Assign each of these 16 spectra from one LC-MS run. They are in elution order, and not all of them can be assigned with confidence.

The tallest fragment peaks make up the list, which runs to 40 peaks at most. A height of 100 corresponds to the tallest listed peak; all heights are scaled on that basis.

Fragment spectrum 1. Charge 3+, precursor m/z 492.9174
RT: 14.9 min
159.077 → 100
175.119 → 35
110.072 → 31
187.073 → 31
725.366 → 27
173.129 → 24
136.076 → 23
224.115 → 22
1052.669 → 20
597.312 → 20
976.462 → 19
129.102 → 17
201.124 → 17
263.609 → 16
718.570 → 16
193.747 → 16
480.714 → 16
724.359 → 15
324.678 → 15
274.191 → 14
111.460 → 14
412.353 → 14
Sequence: DALTVNHQEGHVR at M+1
Match probability: 98%
Alternative assignments: nothing close
Peak labels:
159.077 → a2
175.119 → y1
110.072 → Imm-H
187.073 → b2
725.366 → y6
173.129 → internal TV-CO
597.312 → y5
976.462 → y8
201.124 → internal TV
274.191 → y2

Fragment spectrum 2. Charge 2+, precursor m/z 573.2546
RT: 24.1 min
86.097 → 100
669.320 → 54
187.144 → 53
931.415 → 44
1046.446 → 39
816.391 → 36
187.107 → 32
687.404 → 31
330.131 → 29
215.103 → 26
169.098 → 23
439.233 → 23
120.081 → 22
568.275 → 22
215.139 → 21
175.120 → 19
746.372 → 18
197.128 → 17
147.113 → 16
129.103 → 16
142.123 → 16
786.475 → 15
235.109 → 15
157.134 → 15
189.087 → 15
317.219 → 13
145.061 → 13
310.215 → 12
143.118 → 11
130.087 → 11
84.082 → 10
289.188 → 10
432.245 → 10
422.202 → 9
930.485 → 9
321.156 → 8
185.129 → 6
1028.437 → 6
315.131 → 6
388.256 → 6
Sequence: VDDFTETYR
Match probability: 90%
Alternative assignments: nothing close
Peak labels:
669.320 → y5
931.415 → y7
1046.446 → y8
816.391 → y6
187.107 → a2
330.131 → b3
215.103 → b2
439.233 → y3
120.081 → Imm-F
568.275 → y4
175.120 → y1
422.202 → y3-NH3
321.156 → y2-NH3
1028.437 → y8-H2O

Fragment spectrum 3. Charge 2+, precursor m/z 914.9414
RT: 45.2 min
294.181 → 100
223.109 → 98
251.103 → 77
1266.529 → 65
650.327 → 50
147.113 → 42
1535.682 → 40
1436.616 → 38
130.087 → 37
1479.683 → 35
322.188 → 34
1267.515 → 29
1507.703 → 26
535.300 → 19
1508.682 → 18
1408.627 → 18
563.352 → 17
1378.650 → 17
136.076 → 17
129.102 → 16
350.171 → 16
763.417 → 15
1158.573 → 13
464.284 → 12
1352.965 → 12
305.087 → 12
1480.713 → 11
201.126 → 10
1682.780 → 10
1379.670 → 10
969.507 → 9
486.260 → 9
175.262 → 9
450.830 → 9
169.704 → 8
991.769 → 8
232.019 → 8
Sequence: SYVTGYTASQADVAVFK + a sodium ion in place of a proton (+21.982 Da) (site open)
Match probability: 90%
Alternative assignments: nothing close
Peak labels:
294.181 → y2
223.109 → a2
251.103 → b2
1266.529 → b12
147.113 → y1
1535.682 → b15
1436.616 → b14
130.087 → y1-NH3
1479.683 → y14
1507.703 → a15
1408.627 → a14
563.352 → y5
1378.650 → y13
136.076 → Imm-Y
129.102 → y1-H2O
350.171 → b3
1158.573 → y11
464.284 → y4
1682.780 → b16

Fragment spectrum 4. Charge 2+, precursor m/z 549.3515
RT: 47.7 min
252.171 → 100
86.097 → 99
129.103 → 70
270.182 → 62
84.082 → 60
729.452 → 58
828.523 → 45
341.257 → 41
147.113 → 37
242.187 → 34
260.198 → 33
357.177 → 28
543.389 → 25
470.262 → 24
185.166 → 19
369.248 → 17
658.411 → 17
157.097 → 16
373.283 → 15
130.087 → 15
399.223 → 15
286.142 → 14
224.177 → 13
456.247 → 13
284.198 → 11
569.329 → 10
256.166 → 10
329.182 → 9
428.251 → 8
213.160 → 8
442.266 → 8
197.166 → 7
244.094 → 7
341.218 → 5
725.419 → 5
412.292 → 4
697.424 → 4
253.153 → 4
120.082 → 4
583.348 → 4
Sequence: [Formyl]-KLVADGLIIK
Match probability: 90%
Alternative assignments: nothing close
Peak labels:
252.171 → b2-H2O
86.097 → Imm-L/I
129.103 → a1
270.182 → b2
84.082 → Imm-K-NH3
729.452 → y7
828.523 → y8
341.257 → a3
147.113 → y1
242.187 → a2
260.198 → y2
357.177 → internal ADGL
543.389 → y5
185.166 → internal LV-CO
369.248 → b3
658.411 → y6
157.097 → b1
373.283 → y3
130.087 → y1-NH3
399.223 → internal LVAD
286.142 → internal VAD
284.198 → internal LVA
213.160 → internal LV
244.094 → internal ADG
725.419 → b7
697.424 → a7
253.153 → b2-NH3

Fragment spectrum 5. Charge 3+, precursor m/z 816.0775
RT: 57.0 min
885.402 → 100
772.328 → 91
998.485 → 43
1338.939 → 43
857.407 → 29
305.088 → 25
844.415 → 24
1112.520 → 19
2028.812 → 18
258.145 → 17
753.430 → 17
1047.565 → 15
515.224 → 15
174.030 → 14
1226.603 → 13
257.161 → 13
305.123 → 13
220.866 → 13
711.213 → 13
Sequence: RNEDEAGILNSQAFFHDLIQK at M+1
Match probability: 85%
Alternative assignments: anything else (confidence 15%)
Peak labels:
885.402 → b8
772.328 → b7
998.485 → b9
1112.520 → b10
258.145 → y2-NH3
753.430 → y6
1047.565 → y8
515.224 → b4
257.161 → y2-H2O

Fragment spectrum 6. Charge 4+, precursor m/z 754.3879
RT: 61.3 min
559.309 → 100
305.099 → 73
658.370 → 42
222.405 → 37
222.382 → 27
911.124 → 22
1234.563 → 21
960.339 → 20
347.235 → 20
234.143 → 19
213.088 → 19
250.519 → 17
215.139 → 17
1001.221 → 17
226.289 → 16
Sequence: DLPDHPQPSPLVHAPDQPNWLVPDLSK at M+2
Match probability: 45%
Alternative assignments: DLPDHPQPSPLVHAPDQPN[Deamidated]WLVPDLSK at M+1 (confidence 10%); anything else (confidence 45%)
A deamidated peptide is hard to tell from a heavier isotope of the unmodified one.
Peak labels (best match):
559.309 → y5
658.370 → y6
347.235 → y3
234.143 → y2

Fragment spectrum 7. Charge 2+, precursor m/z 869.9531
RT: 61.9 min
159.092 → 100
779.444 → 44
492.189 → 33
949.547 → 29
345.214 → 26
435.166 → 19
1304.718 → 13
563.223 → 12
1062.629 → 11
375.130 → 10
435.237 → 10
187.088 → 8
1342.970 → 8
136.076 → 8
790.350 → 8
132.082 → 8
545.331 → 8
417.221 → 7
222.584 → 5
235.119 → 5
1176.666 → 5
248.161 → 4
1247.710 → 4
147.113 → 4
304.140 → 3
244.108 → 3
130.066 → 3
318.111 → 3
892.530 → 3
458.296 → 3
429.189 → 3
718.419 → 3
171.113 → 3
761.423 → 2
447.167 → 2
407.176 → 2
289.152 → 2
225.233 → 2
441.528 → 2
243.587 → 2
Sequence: [Formyl]-GYWGANLGLPHSLPTK
Match probability: 90%
Alternative assignments: nothing close
Peak labels:
159.092 → Imm-W
779.444 → y7
492.189 → b4
949.547 → y9
345.214 → y3
435.166 → b3
1304.718 → y13
563.223 → b5
1062.629 → y10
435.237 → internal LPHS
136.076 → Imm-Y
790.350 → b7
545.331 → y5
235.119 → internal PH
1176.666 → y11
248.161 → y2
1247.710 → y12
147.113 → y1
244.108 → internal WG
892.530 → y8
458.296 → y4
429.189 → internal WGAN
171.113 → internal LG
761.423 → y7-H2O
407.176 → a3

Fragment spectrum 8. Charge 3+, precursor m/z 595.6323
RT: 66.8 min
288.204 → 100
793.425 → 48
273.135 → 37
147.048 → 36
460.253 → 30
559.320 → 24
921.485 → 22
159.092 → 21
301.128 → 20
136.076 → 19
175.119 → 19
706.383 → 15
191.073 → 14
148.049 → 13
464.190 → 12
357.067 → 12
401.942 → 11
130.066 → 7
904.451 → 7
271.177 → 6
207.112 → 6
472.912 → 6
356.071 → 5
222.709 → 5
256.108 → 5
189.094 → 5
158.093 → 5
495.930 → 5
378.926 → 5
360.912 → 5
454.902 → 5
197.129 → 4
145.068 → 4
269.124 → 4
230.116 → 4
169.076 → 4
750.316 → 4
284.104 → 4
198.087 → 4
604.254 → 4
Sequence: NWYGTQIQSFVGDLR at M+1
Match probability: 99%
Alternative assignments: nothing close
Peak labels:
288.204 → y2
793.425 → y7
273.135 → a2
460.253 → y4
559.320 → y5
921.485 → y8
159.092 → Imm-W
301.128 → b2
136.076 → Imm-Y
175.119 → y1
706.383 → y6
464.190 → b3
904.451 → y8-NH3
271.177 → y2-NH3
158.093 → y1-NH3
750.316 → b6
284.104 → b2-NH3
604.254 → b5-H2O

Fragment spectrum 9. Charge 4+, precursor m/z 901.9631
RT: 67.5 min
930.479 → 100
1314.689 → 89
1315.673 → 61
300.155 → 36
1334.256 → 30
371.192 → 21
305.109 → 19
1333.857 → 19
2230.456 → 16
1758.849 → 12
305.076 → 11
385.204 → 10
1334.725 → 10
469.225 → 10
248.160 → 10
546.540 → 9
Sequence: AVEAINAQGIEHIDIAIANAGAM[Oxidation]PSTVPIEEVDTK at M+1
Match probability: 45%
Alternative assignments: AVEAIN[Deamidated]AQGIEHIDIAIANAGAM[Oxidation]PSTVPIEEVDTK (confidence 5%); AVEAINAQGIEHIDIAIAN[Deamidated]AGAM[Oxidation]PSTVPIEEVDTK (confidence 5%); anything else (confidence 45%)
A deamidated peptide is hard to tell from a heavier isotope of the unmodified one.
Peak labels (best match):
930.479 → y8
1314.689 → y12
300.155 → b3
371.192 → b4
469.225 → internal PIEE
248.160 → y2

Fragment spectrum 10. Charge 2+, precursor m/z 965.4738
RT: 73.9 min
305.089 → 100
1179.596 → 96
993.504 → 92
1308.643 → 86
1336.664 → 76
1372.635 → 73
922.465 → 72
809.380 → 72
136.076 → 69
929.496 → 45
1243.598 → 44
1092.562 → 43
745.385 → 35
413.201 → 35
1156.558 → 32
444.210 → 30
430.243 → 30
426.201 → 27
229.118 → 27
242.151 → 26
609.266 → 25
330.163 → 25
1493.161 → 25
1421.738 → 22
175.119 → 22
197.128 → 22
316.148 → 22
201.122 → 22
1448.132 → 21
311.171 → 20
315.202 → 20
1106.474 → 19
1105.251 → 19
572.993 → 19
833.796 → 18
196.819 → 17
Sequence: GALDSIESYALSIDM[Oxidation]TAR at M+1
Match probability: 99%
Alternative assignments: nothing close
Peak labels:
1179.596 → y11-CH4SO
993.504 → y9
1308.643 → y12-CH4SO
1372.635 → y12
922.465 → y8
809.380 → y7
136.076 → Imm-Y
1243.598 → y11
1092.562 → y10-CH4SO
745.385 → y7-CH4SO
1156.558 → y10
444.210 → b5
430.243 → y4-CH4SO
426.201 → b5-H2O
229.118 → internal LD
242.151 → b3
609.266 → y5
330.163 → internal SIE
175.119 → y1
316.148 → internal LDS
201.122 → internal SI

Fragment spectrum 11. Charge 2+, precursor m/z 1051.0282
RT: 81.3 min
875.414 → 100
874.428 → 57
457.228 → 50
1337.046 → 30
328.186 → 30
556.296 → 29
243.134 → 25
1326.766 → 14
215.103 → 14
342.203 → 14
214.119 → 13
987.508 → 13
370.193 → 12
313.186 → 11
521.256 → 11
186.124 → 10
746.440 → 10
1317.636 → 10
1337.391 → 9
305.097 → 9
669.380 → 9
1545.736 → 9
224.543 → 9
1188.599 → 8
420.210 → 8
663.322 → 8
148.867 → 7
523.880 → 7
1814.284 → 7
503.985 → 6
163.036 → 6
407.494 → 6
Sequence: unassigned

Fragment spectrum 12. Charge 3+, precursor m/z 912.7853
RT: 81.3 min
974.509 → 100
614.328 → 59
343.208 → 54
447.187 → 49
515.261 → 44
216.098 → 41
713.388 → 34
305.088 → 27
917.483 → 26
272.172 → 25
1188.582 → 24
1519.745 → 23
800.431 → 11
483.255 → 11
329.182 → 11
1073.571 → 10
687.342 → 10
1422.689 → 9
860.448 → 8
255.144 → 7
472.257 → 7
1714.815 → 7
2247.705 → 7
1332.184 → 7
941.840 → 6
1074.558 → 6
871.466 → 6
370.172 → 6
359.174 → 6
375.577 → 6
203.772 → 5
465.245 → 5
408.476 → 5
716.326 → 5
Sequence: SQITAWLAEDTPSFDVGGFVVGDAPR at M+1
Match probability: 99%
Alternative assignments: nothing close
Peak labels:
974.509 → y10
614.328 → y6
343.208 → y3
447.187 → internal PSFD
515.261 → y5
216.098 → b2
713.388 → y7
917.483 → y9
272.172 → y2
1188.582 → y12
1519.745 → y15
800.431 → b7
483.255 → b5-H2O
329.182 → b3
1073.571 → y11
687.342 → b6
1422.689 → y14
860.448 → y8
255.144 → y2-NH3
472.257 → internal ITAW
871.466 → b8
359.174 → internal TAW

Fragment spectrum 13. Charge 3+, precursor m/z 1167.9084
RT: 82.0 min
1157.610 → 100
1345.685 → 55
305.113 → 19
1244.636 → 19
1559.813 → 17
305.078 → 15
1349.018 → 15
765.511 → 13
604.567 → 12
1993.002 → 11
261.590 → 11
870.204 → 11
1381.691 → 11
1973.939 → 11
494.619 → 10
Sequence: IPEVLTSYTETC[Carbamidomethyl]VAETFDVTSPDAVLAETVSR at M+1
Match probability: 60%
Alternative assignments: anything else (confidence 40%)
Peak labels:
1157.610 → y11
1345.685 → y13
1244.636 → y12
1559.813 → y15

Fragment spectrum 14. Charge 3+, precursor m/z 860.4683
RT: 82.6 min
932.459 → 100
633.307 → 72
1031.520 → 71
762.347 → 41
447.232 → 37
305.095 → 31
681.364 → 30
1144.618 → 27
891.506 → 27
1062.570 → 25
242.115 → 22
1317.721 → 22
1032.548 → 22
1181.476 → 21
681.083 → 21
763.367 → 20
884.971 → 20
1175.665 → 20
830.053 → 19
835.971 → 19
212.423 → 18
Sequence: LPLN[Deamidated]GGQPLGNLSTALVAVEWGSQR at M+1
Match probability: 60%
Alternative assignments: LPLNGGQPLGNLSTALVAVEWGSQR at M+2 (confidence 25%); anything else (confidence 15%)
A deamidated peptide is hard to tell from a heavier isotope of the unmodified one.
Peak labels (best match):
932.459 → y8
633.307 → y5
1031.520 → y9
762.347 → y6
447.232 → y4
681.364 → b7
1144.618 → y10
891.506 → b9
1062.570 → b11
1175.665 → b12

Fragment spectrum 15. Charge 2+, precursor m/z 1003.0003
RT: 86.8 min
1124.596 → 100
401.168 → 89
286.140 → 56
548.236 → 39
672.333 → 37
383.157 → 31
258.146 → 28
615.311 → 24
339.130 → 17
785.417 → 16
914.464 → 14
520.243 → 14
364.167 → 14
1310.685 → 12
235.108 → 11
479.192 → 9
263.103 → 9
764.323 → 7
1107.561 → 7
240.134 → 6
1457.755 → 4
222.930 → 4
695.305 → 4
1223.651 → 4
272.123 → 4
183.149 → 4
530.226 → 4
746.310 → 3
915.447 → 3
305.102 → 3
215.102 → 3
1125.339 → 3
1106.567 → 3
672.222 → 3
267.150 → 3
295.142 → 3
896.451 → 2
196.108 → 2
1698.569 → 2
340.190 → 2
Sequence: [Formyl]-TGVDFFSVPIELGPNGAEK
Match probability: 90%
Alternative assignments: nothing close
Peak labels:
1124.596 → y11
401.168 → b4
286.140 → b3
548.236 → b5
672.333 → y7
383.157 → b4-H2O
258.146 → a3
615.311 → y6
785.417 → y8
914.464 → y9
520.243 → a5
235.108 → internal FS
263.103 → internal DF
764.323 → b7-H2O
1107.561 → y11-NH3
1457.755 → y14
695.305 → b6
272.123 → internal GVD
530.226 → b5-H2O
215.102 → internal VD
267.150 → internal FF-CO
295.142 → internal FF
896.451 → y9-H2O
340.190 → internal PIE

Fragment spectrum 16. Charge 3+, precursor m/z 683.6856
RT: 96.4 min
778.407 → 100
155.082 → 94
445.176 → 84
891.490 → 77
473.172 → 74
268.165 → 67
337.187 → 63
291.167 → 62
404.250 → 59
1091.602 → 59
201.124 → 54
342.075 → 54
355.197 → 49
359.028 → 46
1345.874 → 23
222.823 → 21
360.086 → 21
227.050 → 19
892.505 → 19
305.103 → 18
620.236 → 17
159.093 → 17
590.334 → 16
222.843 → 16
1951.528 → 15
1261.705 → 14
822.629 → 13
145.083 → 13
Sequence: C[Pyro-carbamidomethyl]TDIFAPGLSILSTWIGSK
Match probability: 75%
Alternative assignments: anything else (confidence 25%)
Peak labels:
778.407 → y7
155.082 → internal PG
445.176 → a4
891.490 → y8
473.172 → b4
268.165 → internal PGL
337.187 → y6-H2O++
291.167 → y3
404.250 → y4
1091.602 → y10
201.124 → internal LS
342.075 → b3-H2O
355.197 → internal PGLS
360.086 → b3
227.050 → b2-H2O
620.236 → b5
159.093 → Imm-W
590.334 → y5
1261.705 → y12

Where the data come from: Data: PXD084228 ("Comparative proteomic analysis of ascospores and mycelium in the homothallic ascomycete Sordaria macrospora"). Sample species: Sordaria macrospora. Recorded for this sample: genotype: wild type; medium: SWG medium. The digestion used trypsin. Acquisition: HCD on Q Exactive HF.